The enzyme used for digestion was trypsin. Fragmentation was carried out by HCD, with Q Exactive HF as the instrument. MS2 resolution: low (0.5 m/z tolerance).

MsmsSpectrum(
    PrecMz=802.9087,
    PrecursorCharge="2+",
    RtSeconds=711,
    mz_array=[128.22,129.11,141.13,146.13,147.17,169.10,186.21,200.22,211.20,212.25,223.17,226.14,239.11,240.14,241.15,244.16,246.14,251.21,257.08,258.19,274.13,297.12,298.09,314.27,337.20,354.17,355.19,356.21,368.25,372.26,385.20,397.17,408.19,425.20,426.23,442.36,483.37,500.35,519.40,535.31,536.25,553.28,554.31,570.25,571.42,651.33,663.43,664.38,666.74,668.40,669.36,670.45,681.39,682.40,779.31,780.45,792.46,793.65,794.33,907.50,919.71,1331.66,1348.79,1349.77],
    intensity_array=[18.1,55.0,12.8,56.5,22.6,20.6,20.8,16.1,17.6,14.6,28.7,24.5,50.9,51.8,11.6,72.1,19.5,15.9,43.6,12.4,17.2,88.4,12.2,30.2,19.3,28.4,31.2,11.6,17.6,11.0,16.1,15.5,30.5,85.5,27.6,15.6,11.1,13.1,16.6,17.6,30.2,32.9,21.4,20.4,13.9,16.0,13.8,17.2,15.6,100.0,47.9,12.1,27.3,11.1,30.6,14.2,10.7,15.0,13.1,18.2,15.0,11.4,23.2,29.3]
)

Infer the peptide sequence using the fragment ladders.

Neutral mass 1603.803 Da (precursor m/z 802.9087, 2+).

Beginning at water plus a proton (19.018), read the y ions from the C-terminus:
y1 147.17: +128.15 = K/Q
y2 244.16: +96.99 = P
y3 372.26: +128.10 = K/Q
y4 500.35: +128.09 = K/Q
y6 668.40: +168.05 = a gap that fits A + P (order open)
y? 1348.79: +680.39 = residues left unassigned
Delta (MH+ - last y): 256.02 = maybe K/Q + K/Q

b series, read from the N-terminus, starting from a proton (1.007):
b2 257.08: +256.07 = maybe K/Q + K/Q
b3 354.17: +97.09 = P
b4 425.20: +71.03 = A
b5 553.28: +128.08 = K/Q
b6 681.39: +128.11 = K/Q

Given the precursor mass, the b ion at 681.39 and the y ion at 668.40 break bonds that are 256.03 apart: maybe K/Q + K/Q

Sequence with mass gaps: [gap 256.07]PA(K/Q)(K/Q)[gap 256.03][gap 168.05](K/Q)(K/Q)P(K/Q).

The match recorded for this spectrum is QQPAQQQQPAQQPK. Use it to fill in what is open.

Gap 256.07 -> QQ (256.117)
Gap 256.03 -> QQ (256.117)
Gap 168.05 -> PA (168.090)
Its calculated mass is 1603.807 Da, and the precursor gives 1603.803.

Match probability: 99%
What each peak is:
- 129.11: y1-H2O
- 147.17: y1
- 226.14: y2-H2O
- 239.11: b2-H2O
- 240.14: b2-NH3
- 244.16: y2
- 257.08: b2
- 337.20: b3-NH3
- 354.17: b3
- 355.19: y3-NH3
- 372.26: y3
- 397.17: a4
- 408.19: b4-NH3
- 425.20: b4
- 426.23: b4 isotope
- 500.35: y4
- 535.31: b5-H2O
- 536.25: b5-NH3
- 553.28: b5
- 651.33: y6-NH3
- 663.43: b6-H2O
- 664.38: b6-NH3
- 668.40: y6
- 669.36: y6 isotope
- 681.39: b6
- 682.40: b6 isotope
- 792.46: b7-NH3
- 907.50: y8-NH3
- 1331.66: y12-NH3
- 1348.79: y12